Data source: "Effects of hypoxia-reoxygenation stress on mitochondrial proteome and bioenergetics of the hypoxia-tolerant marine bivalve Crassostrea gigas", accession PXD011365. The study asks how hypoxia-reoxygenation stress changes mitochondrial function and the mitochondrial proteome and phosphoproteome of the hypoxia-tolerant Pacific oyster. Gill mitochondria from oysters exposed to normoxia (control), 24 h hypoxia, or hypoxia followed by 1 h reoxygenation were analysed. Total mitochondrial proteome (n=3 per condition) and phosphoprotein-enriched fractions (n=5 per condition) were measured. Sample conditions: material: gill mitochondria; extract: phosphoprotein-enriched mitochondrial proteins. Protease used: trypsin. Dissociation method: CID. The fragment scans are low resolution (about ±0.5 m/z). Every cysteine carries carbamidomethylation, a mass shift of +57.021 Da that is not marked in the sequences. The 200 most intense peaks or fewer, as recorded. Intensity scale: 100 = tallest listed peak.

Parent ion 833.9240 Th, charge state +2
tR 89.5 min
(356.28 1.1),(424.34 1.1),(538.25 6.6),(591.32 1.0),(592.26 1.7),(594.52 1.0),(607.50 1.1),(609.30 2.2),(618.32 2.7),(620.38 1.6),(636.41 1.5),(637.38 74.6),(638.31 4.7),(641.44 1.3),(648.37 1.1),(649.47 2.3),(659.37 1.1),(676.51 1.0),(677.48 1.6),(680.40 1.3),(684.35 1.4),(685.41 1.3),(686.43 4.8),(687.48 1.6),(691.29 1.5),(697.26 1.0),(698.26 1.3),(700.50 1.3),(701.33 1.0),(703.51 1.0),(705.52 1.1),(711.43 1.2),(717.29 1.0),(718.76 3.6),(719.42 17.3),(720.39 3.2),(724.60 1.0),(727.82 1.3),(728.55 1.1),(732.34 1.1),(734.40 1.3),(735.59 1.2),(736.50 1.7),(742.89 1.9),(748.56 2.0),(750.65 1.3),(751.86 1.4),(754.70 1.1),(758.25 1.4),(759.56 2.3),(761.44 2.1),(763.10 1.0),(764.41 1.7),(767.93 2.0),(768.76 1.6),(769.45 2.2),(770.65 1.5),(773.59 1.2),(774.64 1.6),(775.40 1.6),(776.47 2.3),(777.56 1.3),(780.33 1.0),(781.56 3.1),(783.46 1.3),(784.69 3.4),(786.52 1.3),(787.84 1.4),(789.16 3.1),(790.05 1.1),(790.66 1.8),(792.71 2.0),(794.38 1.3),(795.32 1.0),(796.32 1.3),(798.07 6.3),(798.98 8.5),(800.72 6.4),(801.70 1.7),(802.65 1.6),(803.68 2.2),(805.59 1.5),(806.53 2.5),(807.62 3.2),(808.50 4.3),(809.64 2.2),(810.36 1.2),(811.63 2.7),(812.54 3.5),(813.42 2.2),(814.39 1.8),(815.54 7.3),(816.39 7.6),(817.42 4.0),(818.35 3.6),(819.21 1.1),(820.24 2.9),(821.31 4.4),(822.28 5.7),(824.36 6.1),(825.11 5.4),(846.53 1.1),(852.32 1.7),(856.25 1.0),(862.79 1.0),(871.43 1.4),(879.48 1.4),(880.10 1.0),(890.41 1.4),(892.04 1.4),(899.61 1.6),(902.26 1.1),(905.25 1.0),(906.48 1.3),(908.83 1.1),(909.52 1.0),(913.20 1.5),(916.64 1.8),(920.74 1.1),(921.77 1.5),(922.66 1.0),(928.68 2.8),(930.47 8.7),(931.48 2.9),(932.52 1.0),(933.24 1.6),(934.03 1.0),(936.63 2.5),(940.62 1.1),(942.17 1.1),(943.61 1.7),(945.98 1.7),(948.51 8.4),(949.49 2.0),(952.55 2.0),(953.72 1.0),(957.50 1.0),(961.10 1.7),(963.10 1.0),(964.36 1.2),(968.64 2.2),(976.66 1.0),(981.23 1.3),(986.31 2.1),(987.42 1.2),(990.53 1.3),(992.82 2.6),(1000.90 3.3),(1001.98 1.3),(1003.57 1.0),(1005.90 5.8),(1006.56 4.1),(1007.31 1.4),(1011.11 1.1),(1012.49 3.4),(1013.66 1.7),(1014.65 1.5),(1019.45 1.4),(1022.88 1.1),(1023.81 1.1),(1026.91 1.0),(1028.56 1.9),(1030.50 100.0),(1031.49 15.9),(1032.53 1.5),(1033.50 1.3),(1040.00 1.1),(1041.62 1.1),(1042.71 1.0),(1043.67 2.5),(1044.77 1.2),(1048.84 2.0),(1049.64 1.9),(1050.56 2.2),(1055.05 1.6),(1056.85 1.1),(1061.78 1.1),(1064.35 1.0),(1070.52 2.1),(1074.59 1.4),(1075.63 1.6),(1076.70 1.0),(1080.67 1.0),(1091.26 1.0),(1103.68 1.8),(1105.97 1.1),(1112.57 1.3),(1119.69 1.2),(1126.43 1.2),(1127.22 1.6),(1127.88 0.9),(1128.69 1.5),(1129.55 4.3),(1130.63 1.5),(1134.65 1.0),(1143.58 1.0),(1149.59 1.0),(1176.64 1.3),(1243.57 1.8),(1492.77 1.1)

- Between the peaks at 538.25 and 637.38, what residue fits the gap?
  With a residue mass of 99.07, valine (V) matches the gap of 99.13.

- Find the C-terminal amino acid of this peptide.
  The residue is arginine (R).

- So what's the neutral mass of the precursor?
  The expression (m/z − 1.00728) × 2 evaluates to 1665.833 Da.

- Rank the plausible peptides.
  [-17.0265]-QAIQNVPTITEQDAR [near certain, 99%]

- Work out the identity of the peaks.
  b5+	538.25
a6+	609.30
y5+	618.32
b6+	637.38
b6+ isotope	638.31
y12++	686.43
y6+	719.42
y6+ isotope	720.39
b9-H2O+	930.47
b9+	948.51
b9+ isotope	949.49
y9-H2O+	1012.49
y9-H2O+ isotope	1013.66
y9+	1030.50
y9+ isotope	1031.49
y10+	1129.55
y10+ isotope	1130.63

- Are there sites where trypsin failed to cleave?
  No.

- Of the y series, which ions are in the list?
  y5, y6, y9, y10 and y12.